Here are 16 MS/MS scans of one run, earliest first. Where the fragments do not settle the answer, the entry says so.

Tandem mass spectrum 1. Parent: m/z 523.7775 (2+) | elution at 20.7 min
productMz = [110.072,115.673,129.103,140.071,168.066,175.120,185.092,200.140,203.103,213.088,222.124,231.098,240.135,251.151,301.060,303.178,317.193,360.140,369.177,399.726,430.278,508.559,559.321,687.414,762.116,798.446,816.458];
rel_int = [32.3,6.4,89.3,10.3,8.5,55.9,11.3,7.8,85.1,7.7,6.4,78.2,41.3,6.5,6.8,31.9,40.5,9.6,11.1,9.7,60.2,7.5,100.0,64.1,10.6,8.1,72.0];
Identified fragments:
175.120: y1+ +R
317.193: y3+ +AA
430.278: y4+ +I
559.321: y5+ +E
687.414: y6+ +K
816.458: y7+ +E
231.098: b2+ +TE
360.140: b3+ +E
798.446: y7-H2O+
399.726: y7-H2O++
213.088: b2-H2O+
203.103: a2+
Candidate: TEEKEIAAR 99%
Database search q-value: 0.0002; Organism: Homo sapiens

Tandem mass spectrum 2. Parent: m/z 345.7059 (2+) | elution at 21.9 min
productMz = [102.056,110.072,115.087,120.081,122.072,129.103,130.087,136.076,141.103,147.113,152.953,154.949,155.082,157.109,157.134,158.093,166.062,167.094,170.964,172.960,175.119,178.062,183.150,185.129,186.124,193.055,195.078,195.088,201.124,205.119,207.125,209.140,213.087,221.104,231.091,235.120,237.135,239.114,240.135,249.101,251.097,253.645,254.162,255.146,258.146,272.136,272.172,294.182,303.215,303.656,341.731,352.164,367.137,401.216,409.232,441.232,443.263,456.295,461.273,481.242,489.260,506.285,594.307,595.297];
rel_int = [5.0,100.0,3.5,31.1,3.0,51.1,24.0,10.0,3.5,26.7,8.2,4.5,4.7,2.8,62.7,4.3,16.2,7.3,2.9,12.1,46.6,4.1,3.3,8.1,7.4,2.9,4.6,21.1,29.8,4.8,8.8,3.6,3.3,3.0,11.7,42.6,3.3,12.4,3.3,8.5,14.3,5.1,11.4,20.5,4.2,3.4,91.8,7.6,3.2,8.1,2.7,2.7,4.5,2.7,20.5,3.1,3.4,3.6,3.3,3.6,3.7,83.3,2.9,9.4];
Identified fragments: no assignments
Candidate: none found

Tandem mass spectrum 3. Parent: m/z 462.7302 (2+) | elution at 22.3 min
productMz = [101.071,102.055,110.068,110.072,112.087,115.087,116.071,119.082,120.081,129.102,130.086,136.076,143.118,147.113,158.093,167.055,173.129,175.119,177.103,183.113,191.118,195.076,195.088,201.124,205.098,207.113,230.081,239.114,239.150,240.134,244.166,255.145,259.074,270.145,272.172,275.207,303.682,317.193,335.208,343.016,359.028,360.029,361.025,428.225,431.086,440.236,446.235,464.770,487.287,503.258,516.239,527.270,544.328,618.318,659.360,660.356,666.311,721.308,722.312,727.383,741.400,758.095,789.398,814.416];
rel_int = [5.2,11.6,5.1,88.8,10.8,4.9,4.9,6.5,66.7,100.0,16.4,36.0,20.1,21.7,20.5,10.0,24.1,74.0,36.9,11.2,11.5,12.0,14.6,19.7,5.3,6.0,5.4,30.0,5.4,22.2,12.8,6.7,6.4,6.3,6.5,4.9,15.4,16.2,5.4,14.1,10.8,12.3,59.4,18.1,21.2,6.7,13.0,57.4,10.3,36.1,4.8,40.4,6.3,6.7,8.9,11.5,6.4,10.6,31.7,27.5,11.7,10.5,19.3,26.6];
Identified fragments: no assignments
Candidate: unknown

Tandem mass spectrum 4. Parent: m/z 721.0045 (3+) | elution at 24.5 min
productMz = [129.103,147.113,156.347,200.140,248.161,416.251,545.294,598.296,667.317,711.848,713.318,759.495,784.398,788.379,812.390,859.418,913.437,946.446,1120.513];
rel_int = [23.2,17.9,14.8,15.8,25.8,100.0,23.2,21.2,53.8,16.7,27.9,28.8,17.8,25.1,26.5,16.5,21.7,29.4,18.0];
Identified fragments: no assignments
Candidate: none found

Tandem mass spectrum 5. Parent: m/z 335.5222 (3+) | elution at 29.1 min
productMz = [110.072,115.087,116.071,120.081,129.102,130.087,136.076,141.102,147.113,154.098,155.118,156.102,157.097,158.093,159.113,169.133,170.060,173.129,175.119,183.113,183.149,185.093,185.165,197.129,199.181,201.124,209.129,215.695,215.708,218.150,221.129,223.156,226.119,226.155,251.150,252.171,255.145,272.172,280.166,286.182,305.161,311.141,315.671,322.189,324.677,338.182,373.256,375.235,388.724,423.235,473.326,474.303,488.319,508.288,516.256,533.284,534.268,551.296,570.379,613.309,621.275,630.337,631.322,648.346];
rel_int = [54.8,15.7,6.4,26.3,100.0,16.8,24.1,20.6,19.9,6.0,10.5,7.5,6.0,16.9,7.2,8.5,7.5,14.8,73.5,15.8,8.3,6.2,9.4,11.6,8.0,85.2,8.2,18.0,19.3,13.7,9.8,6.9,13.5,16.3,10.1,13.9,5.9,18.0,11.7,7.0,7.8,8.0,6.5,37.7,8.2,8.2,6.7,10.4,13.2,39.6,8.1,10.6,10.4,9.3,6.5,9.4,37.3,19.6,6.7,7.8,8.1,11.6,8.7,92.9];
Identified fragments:
175.119: y1+ +R
322.189: y2+ +F
423.235: y3+ +T
551.296: y4+ +Q
648.346: y5+ +P
324.677: y5++
388.724: y6++ +K
158.093: y1-NH3+
305.161: y2-NH3+
533.284: y4-H2O+
534.268: y4-NH3+
630.337: y5-H2O+
631.322: y5-NH3+
315.671: y5-H2O++
201.124: a2+
226.119: internal-PQ
226.155: internal-KP
120.081: immonium F
Candidate: DLKPQTFR 90%

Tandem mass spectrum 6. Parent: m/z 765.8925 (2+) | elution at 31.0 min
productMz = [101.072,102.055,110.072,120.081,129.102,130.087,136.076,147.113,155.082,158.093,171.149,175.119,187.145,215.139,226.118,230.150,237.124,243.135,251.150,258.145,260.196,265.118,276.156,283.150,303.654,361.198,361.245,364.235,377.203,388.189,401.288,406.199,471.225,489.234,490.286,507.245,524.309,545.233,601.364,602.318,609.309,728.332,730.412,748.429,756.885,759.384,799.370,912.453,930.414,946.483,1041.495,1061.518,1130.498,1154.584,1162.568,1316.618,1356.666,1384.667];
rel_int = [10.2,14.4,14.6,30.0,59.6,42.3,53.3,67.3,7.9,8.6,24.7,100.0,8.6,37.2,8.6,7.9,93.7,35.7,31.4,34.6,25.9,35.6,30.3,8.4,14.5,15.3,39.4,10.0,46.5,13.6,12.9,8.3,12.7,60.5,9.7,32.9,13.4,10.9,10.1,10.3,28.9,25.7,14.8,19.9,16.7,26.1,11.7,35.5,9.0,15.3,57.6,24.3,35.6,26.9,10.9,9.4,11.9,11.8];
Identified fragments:
147.113: y1+ +K
276.156: y2+ +E
377.203: y3+ +T
490.286: y4+ +L
602.318: y10++
728.332: b6+
799.370: b7+ +A
912.453: b8+ +L
1041.495: b9+ +E
1154.584: b10+ +L
1384.667: b12+ +TE
129.102: y1-H2O+
130.087: y1-NH3+
258.145: y2-H2O+
101.072: a1+
756.885: p-H2O++
102.055: immonium E
Candidate: QAQREDALELTEK 98%
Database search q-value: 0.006; Organism: Homo sapiens

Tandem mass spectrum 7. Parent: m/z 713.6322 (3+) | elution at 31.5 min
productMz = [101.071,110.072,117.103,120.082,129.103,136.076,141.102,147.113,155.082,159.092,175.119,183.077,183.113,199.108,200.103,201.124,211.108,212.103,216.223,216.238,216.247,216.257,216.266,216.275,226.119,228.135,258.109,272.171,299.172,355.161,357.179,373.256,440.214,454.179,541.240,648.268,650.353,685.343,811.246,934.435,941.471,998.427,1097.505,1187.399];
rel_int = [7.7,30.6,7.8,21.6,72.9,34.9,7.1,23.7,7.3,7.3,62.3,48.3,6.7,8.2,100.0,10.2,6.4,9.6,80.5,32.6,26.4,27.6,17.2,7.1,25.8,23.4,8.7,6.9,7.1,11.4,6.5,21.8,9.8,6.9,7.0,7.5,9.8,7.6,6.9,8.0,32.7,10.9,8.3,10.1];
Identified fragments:
147.113: y1+ +K
454.179: y3+ +C[Carbamidomethyl]M[Oxidation]
998.427: y8+
200.103: b2+ +AQ
299.172: b3+ +V
129.103: y1-H2O+
648.268: y5-CH4SO+
934.435: y8-CH4SO+
183.077: b2-NH3+
357.179: internal-VQE
101.071: immonium Q
120.082: immonium F
136.076: immonium Y
Candidate: AQVQEFC[Carbamidomethyl]DYGTKEEC[Carbamidomethyl]M[Oxidation]K 80%

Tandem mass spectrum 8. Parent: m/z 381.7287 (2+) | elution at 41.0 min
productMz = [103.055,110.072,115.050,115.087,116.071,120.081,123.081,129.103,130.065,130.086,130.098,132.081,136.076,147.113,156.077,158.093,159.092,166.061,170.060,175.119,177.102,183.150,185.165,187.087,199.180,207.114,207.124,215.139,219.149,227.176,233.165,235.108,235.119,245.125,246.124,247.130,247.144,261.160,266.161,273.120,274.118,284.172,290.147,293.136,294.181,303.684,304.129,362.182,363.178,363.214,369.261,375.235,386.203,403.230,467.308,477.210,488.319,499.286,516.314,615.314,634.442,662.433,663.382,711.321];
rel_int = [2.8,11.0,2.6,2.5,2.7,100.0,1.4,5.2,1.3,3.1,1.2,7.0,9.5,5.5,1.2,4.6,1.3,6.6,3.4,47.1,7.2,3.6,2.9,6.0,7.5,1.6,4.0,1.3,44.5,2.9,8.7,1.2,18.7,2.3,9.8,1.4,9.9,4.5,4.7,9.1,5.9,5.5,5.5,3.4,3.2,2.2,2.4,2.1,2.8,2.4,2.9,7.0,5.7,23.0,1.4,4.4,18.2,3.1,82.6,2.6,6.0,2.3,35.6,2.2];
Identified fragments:
147.113: y1+ +K
516.314: y5+
663.382: y6+ +F
247.144: b2+ +VF
129.103: y1-H2O+
130.086: y1-NH3+
499.286: y5-NH3+
219.149: a2+
120.081: immonium F
Candidate: VFAIANK 50%; or VFIAANK 5%
The peaks leave doubt about the order of one residue pair.

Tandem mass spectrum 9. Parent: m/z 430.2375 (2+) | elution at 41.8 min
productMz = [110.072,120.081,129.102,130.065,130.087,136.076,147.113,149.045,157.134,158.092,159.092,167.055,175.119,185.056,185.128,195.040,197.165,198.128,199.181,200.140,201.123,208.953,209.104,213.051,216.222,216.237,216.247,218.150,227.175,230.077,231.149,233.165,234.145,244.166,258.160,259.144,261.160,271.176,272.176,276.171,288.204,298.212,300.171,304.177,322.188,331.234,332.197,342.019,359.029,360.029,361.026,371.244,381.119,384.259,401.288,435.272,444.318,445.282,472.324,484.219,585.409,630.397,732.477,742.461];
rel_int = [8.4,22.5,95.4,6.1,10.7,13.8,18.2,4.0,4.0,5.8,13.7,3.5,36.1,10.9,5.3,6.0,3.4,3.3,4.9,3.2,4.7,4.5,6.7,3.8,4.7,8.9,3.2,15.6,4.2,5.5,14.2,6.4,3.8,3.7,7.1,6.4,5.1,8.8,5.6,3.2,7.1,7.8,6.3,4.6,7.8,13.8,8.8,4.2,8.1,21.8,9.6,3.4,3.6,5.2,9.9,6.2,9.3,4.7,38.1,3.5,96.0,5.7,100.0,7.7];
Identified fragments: no assignments
Candidate: none found

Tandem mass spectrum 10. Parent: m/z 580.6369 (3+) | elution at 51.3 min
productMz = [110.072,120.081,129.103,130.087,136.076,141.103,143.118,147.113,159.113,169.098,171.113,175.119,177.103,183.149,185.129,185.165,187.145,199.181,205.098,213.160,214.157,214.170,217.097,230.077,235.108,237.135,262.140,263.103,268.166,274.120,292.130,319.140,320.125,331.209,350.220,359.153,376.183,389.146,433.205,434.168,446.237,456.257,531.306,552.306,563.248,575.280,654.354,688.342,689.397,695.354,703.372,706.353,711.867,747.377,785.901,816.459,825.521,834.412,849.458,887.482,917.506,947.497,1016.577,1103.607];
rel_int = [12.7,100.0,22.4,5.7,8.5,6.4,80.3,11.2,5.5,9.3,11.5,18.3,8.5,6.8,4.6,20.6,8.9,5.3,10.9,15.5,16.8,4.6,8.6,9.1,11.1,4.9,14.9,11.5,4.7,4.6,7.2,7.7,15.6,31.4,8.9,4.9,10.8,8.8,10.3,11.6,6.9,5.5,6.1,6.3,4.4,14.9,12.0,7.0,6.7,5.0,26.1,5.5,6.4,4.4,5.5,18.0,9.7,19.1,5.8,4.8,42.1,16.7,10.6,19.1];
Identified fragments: no assignments
Candidate: no reliable match

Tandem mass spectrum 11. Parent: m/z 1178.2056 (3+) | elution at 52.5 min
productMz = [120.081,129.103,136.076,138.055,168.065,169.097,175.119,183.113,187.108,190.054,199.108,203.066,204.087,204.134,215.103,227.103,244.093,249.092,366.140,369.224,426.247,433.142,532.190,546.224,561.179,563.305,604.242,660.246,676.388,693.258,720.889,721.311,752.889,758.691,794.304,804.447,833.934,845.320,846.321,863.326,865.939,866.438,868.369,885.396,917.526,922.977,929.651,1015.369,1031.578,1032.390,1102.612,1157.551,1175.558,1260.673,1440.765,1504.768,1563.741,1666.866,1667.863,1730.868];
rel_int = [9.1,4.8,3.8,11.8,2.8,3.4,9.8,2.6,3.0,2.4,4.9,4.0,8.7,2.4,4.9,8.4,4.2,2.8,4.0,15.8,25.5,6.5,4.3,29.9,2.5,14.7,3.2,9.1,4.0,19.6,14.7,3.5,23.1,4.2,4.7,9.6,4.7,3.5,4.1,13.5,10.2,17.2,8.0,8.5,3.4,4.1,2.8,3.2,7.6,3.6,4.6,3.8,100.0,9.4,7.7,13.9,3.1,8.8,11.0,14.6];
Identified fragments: no assignments
Candidate: no confident match

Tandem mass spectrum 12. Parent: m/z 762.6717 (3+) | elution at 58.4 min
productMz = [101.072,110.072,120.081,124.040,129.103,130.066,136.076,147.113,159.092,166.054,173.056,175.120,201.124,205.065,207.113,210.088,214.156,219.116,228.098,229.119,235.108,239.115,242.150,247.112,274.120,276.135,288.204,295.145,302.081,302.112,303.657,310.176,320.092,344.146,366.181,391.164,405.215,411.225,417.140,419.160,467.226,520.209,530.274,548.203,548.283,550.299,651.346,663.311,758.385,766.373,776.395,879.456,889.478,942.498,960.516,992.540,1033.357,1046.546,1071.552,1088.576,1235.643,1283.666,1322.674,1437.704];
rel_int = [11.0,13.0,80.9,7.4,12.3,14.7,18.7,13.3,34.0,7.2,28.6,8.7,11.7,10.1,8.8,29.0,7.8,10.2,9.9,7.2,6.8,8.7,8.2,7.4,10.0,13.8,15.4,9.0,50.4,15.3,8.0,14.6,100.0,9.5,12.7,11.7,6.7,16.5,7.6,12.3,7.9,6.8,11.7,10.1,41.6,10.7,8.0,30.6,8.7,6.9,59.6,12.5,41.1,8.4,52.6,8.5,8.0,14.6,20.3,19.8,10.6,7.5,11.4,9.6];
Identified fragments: no assignments
Candidate: not identified
Some peaks fit a peptide that may have been co-isolated: QLYQILTDFDIR [z=2] - y1+ 175.120, b2+ 242.150, y2+ 288.204, b3+ 405.215, y4+ 550.299, y6+ 766.373, y7+ 879.456, y8+ 992.540, y10+ 1283.666

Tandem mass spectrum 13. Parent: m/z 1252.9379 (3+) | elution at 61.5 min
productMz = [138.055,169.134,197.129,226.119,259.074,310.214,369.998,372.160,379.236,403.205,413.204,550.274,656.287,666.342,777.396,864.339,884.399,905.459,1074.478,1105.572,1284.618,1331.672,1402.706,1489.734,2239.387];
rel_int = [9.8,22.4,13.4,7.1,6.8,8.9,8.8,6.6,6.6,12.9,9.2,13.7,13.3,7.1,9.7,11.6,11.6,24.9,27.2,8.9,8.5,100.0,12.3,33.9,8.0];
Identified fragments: no assignments
Candidate: no reliable match

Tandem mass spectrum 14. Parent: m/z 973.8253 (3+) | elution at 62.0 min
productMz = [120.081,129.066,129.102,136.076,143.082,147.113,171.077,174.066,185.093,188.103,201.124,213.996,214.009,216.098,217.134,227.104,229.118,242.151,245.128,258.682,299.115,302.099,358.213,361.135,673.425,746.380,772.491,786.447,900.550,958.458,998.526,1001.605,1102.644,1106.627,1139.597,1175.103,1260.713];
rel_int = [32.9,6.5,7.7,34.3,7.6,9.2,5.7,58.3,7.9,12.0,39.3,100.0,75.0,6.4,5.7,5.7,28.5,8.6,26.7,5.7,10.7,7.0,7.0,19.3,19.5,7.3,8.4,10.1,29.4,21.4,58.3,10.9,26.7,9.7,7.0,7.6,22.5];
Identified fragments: no assignments
Candidate: not identified

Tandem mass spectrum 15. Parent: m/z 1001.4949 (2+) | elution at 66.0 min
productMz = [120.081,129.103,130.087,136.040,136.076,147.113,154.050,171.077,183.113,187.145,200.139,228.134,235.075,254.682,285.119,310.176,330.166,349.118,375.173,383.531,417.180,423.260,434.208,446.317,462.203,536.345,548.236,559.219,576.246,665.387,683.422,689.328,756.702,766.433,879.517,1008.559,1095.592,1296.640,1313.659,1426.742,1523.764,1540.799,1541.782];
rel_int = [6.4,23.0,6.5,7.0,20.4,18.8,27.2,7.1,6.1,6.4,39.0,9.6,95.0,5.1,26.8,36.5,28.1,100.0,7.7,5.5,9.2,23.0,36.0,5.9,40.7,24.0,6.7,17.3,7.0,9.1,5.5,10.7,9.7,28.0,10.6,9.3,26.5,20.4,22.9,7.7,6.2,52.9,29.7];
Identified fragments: no assignments
Candidate: not identified

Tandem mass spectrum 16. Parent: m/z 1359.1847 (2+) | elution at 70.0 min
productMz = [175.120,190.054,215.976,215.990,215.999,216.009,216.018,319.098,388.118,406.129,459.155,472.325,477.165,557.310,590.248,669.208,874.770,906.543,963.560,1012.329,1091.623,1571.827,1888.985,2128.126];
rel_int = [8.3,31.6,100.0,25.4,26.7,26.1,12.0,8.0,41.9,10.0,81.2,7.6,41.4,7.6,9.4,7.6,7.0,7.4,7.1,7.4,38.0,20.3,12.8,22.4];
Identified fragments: no assignments
Candidate: not identified

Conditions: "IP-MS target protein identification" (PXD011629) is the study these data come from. Experimental condition: material: SDS-PAGE gel band of immunoprecipitate; treatment: immunoprecipitation with monoclonal antibody; extract: antibody pull-down, in-gel digest. Protease used: trypsin. Fragmentation by HCD.